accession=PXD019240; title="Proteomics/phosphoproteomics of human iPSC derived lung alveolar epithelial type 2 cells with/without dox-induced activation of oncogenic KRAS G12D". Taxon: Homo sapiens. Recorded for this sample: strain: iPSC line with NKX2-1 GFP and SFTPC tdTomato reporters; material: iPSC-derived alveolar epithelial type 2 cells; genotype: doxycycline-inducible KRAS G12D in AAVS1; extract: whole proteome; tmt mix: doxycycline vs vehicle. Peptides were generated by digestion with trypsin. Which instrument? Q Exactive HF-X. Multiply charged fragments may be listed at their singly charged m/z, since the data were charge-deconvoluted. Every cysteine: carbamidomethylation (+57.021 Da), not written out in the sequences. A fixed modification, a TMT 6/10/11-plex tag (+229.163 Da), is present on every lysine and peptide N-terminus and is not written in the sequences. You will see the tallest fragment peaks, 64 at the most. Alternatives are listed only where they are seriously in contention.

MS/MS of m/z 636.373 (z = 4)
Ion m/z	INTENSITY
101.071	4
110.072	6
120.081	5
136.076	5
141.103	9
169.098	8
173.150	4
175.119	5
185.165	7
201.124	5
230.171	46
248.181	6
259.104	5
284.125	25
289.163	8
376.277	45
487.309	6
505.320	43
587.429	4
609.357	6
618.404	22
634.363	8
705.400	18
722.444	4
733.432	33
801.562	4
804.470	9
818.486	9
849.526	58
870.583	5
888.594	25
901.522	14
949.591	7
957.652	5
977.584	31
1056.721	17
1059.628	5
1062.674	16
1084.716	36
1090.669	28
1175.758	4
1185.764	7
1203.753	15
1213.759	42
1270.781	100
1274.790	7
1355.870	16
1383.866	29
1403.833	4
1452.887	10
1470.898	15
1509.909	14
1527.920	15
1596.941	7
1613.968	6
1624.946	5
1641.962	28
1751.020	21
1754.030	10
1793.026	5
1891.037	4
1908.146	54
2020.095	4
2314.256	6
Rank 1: LKTSPVEGLSGNPADLEK [secure, 99%]
From protein: Plasma membrane calcium-transporting ATPase 4 (ATP2B4, P23634) | Location: 58-75 | Measured neutral mass: 2541.463 Da | Residues the ladder does not order: L1-T3, P5-V6
Marked peaks:
141.103  internal PA-CO
169.098  internal PA
201.124  internal LS
230.171  tag ion
259.104  internal SGN
284.125  internal PAD
376.277  y1
487.309  y2-H2O
505.320  y2
618.404  y3
733.432  y4
801.562  b3
804.470  y5
870.583  b4-H2O
888.594  b4
901.522  y6
1056.721  a6
1084.716  b6
1185.764  a7
1213.759  b7
1270.781  b8
1355.870  a9
1383.866  b9
1452.887  b10-H2O
1470.898  b10
1509.909  b11-H2O
1527.920  b11
1613.968  a12
1624.946  b12-NH3
1641.962  b12
1793.026  b14-NH3